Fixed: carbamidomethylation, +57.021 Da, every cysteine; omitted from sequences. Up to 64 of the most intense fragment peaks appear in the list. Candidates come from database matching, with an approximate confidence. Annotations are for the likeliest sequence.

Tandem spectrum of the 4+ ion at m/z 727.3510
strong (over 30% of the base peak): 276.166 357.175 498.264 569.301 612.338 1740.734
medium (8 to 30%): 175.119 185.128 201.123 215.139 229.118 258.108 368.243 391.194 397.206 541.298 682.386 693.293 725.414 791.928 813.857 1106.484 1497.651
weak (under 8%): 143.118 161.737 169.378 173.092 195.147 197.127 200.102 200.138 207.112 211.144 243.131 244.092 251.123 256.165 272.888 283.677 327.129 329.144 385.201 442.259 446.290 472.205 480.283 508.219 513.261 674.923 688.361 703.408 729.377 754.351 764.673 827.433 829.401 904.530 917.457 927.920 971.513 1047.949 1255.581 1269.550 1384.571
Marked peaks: 175.119: y1 | 185.128: int IA | 200.102: int AQ | 201.123: a2 | 215.139: int EL-CO | 229.118: b2 | 243.131: int EL | 244.092: int NE | 256.165: int IAA | 258.108: int EQ | 276.166: y2 | 329.144: int AQE | 357.175: b3 | 391.194: y3 | 472.205: int NELD | 541.298: b5 | 612.338: b6 | 725.414: b7 | 813.857: y13(2+) | 1106.484: y9 | 1269.550: y10 | 1384.571: y11 | 1497.651: y12 | 1740.734: y14
Ranking:
* VEQIAAIAQELNELDYYDSHNVN(+0.98)TR [confident]
PTMs: deamidation on N23 | Formula: C125H192N34O46 | Monoisotopic mass: 2905.3730 Da | Matched intensity: 56% | Cleavages seen: 14 of 24 | Protein: Alpha-actinin-4 (ACTN4, O43707) | Position in protein: 470-494 | Species: Homo sapiens

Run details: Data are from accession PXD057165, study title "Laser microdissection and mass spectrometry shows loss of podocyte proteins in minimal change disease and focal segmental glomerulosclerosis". Sampled organism(s): Homo sapiens. Experimental condition: material: kidney glomeruli (laser-microdissected, FFPE biopsy); clinical group: control (time zero kidney transplant). Digestion enzyme: trypsin. The peptides were measured on Q Exactive.